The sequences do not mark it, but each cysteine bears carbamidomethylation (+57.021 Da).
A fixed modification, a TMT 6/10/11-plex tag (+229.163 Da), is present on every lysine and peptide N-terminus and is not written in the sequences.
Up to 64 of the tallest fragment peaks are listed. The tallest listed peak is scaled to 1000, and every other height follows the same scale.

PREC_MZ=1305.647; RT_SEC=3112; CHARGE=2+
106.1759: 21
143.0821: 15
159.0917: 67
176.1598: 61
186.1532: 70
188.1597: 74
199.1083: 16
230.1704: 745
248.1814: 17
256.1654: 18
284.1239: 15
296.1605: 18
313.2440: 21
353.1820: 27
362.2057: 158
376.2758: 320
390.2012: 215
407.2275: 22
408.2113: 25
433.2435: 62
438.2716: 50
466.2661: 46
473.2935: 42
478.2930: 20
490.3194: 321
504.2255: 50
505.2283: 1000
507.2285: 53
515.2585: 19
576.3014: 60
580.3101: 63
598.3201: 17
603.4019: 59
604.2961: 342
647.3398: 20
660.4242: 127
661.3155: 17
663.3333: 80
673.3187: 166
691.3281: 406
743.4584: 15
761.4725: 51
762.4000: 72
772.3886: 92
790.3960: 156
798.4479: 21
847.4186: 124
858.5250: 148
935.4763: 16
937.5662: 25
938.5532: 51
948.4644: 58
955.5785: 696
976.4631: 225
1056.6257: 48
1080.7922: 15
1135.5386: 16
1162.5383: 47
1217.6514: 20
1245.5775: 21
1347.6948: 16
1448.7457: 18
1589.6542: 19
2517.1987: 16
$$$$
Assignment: CDVSVGEWTMCTPPTGINK
Conf.: secure, 99%
Monoisotopic mass: 2609.2694 Da | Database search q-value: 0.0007 | Precursor neutral mass: 2609.279 Da | Stretches of unproven order: M10-C11
Fragment ions:
Imm-W 159.0917
internal TP 199.1083
intact tag 230.1704
internal TPP 296.1605
internal PPTG 353.1820
a1 362.2057
y1 376.2758
b1 390.2012
internal PPTGI 466.2661
y2-17 473.2935
y2 490.3194
b2 505.2283
a3 576.3014
internal PPTGIN 580.3101
y3 603.4019
b3 604.2961
y4 660.4242
a4 663.3333
b4-18 673.3187
b4 691.3281
y5-18 743.4584
y5 761.4725
a5 762.4000
b5-18 772.3886
b5 790.3960
b6 847.4186
y6 858.5250
y7-18 937.5662
y7-17 938.5532
a7 948.4644
y7 955.5785
b7 976.4631
y8 1056.6257
b8 1162.5383
b9-18 1245.5775
y10 1347.6948
y11 1448.7457

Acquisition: The sample under study is from Mus musculus. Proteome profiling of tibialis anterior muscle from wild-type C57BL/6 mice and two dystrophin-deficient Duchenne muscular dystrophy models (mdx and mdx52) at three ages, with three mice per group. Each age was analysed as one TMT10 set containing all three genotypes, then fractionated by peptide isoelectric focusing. Sample conditions: strain: C57BL/6 background; material: tibialis anterior muscle; health: mixed: healthy and Duchenne muscular dystrophy models; time: 80 weeks of age; multiplexed genotypes: wild type, mdx, mdx52 (3 mice each); fraction: IEF fraction 35. Protease used: trypsin. The mass spectrometer used was Q Exactive, with HCD as the fragmentation method.